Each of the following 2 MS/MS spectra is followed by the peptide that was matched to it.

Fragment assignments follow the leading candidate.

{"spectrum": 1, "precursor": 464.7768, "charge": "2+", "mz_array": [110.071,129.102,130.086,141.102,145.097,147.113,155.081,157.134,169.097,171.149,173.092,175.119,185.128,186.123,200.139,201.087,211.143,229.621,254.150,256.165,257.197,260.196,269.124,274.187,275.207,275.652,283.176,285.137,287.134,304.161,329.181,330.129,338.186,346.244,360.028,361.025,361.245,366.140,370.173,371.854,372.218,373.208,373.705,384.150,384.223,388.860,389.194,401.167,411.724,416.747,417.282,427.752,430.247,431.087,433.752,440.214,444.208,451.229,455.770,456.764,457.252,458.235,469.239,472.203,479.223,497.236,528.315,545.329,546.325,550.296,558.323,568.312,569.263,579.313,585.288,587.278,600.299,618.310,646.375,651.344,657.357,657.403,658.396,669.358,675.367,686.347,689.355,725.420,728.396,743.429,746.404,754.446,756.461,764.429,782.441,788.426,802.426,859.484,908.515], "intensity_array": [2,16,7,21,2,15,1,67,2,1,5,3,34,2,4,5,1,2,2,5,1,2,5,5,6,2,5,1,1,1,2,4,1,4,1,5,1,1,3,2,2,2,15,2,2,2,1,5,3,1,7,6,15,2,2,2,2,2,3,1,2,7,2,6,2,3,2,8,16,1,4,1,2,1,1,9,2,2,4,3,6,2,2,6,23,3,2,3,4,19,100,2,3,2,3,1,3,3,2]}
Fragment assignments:
m/z 147.113: y(1) +K
m/z 260.196: y(2) +L
m/z 361.245: y(3) +T
m/z 545.329: y(5) +PS
m/z 646.375: y(6) +T
m/z 743.429: y(7) +P
m/z 372.218: y(7)++
m/z 283.176: b(2) +K(+57.02)P
m/z 384.223: b(3) +T
m/z 568.312: b(5) +PS
m/z 669.358: b(6) +T
m/z 782.441: b(7) +L
m/z 129.102: y(1)-H2O
m/z 130.086: y(1)-NH3
m/z 725.420: y(7)-H2O
m/z 550.296: b(5)-H2O
m/z 275.652: b(5)-H2O++
m/z 651.344: b(6)-H2O
m/z 764.429: b(7)-H2O
m/z 754.446: a(7)
m/z 455.770: precursor-H2O++
ID: K(+57.02)PTPSTLK
Confidence: good, 90%
Mods: carbamidomethylation on K1 | Protein match: Collagen alpha-1(IV) chain (COL4A1, P02462) | Location: 1644-1651 | Neutral mass: 927.539 Da | Stretches of unproven order: P4-S5

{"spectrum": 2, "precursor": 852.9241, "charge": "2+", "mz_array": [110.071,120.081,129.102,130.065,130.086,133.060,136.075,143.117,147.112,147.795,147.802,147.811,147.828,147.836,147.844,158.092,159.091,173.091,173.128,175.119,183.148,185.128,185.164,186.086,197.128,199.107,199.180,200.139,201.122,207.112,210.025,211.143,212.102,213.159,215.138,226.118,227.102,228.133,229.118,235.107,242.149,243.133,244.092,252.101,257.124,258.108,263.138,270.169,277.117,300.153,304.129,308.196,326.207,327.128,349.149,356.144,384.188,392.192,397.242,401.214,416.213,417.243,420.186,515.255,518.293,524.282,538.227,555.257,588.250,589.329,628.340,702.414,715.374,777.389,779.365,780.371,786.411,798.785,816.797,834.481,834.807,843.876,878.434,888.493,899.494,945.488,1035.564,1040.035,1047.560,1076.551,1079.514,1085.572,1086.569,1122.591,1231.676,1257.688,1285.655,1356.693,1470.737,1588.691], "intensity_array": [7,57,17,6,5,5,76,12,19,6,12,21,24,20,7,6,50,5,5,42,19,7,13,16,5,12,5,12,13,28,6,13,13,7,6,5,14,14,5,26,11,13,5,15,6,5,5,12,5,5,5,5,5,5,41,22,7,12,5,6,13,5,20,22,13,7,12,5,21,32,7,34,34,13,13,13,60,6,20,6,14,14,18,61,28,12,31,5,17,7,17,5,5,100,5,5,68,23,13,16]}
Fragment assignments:
m/z 175.119: y(1) +R
m/z 417.243: y(3) +IE
m/z 518.293: y(4) +T
m/z 589.329: y(5) +A
m/z 702.414: y(6) +L
m/z 888.493: y(7) +W
m/z 1035.564: y(8) +F
m/z 1122.591: y(9) +S
m/z 1285.655: y(10) +Y
m/z 1356.693: y(11) +A
m/z 1470.737: y(12) +N
m/z 235.107: b(2) +YA
m/z 349.149: b(3) +N
m/z 420.186: b(4) +A
m/z 158.092: y(1)-NH3
m/z 207.112: a(2)
m/z 392.192: a(4)
m/z 173.091: int. AT
m/z 185.128: int. LA
m/z 186.086: int. AN
m/z 197.128: int. TI-H2O
m/z 215.138: int. TI
m/z 243.133: int. IE
m/z 257.124: int. ANA
m/z 120.081: Imm-F
m/z 136.075: Imm-Y
m/z 159.091: Imm-W
ID: YANAYSFWLATIER
Confidence: firm, 99%
Mods: none | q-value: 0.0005 | Protein match: Collagen alpha-1(IV) chain (COL4A1, P02462) | Location: 1625-1638 | Neutral mass: 1703.834 Da | Stretches of unproven order: Y1-A2, I12-E13

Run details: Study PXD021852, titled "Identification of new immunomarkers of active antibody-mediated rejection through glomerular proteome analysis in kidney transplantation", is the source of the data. Sample from Homo sapiens. Fifty glomerular sections laser-microdissected from FFPE biopsies; formalin cross-link reversal, short SDS-PAGE, in-gel trypsin digestion; nanoLC C18 50 cm, 55 min gradient, Orbitrap Fusion Lumos positive DDA HCD; Mascot search, label-free XIC quantification. enzyme=trypsin. Instrument: Orbitrap Fusion Lumos.